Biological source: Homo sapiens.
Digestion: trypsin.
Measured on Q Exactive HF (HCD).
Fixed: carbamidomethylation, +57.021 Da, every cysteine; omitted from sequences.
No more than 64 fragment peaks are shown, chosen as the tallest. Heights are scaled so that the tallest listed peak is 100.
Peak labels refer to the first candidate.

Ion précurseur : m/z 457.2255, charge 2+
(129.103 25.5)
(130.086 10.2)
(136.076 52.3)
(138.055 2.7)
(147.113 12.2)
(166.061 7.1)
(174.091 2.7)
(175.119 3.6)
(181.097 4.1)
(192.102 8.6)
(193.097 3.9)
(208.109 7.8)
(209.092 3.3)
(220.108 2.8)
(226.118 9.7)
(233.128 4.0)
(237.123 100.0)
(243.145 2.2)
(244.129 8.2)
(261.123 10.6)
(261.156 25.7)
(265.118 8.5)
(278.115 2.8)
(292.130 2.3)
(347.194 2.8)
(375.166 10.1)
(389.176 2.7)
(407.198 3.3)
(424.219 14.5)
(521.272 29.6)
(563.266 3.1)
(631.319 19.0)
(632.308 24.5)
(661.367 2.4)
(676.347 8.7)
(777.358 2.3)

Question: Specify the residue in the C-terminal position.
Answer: That is lysine (K).

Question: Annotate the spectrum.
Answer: 237.123: a2; 136.076: Y immonium; 521.272: y4; 261.156: y2; 129.103: y1-H2O; 632.308: y5-NH3; 424.219: y3; 147.113: y1; 261.123: PY internal; 130.086: y1-NH3; 375.166: b3-H2O; 226.118: QP internal; 265.118: b2; 244.129: y2-NH3; 233.128: PY-CO internal; 278.115: YN internal; 292.130: YQ internal; 243.145: y2-H2O

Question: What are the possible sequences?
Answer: TYQPYNK
Match probability: 99%

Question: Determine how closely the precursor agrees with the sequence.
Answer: m/z (calc) = 457.2243; error = +2.5 ppm.